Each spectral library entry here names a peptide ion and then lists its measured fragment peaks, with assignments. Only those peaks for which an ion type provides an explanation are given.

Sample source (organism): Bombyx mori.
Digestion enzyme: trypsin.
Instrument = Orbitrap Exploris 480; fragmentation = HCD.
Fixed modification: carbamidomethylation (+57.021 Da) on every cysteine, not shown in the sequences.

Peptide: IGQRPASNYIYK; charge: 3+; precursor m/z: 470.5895
147.11	99	y1
171.11	49	b2
292.17	12	y2-H2O
310.18	84	y2
342.19	12	internal GQR
640.33	10	y11-NH3++
648.84	100	y11++
824.44	15	b8
955.49	12	y8
959.51	56	a9
987.50	61	b9
Match confidence: confident